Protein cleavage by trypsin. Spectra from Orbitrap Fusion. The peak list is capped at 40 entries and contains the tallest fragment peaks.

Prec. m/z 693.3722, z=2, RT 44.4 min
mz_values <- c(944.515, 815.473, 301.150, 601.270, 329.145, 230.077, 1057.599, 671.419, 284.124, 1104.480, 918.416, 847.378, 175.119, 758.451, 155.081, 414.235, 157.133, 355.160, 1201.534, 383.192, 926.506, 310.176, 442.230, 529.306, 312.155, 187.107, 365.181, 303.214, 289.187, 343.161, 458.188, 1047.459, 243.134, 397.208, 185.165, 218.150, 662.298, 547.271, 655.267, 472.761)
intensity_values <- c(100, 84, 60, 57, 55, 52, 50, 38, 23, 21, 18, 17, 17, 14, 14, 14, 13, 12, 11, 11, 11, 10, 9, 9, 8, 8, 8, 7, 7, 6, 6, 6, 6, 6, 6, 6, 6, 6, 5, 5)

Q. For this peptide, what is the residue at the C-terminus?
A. Arginine, R.

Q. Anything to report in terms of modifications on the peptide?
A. No, none to report.

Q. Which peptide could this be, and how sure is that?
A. {"GGDVIEGSPTAVKR": "99%"}

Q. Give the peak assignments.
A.
y9: 944.52
y8: 815.47
a4: 301.15
b4: 329.15
b3: 230.08
y10: 1057.60
y6: 671.42
y1: 175.12
y7: 758.45
a5: 414.24
y9-H2O: 926.51
b5: 442.23
y10^2: 529.31
y2: 303.21
GSPT internal: 343.16
IE internal: 243.13
y9^2: 472.76
Probable second peptide in the scan: ALPGEAGQDEEAAK (2+), giving y2 218.15, y3 289.19, y5 547.27, y6 662.30, y8 847.38, y9 918.42, y10 1047.46, y11 1104.48, y12 1201.53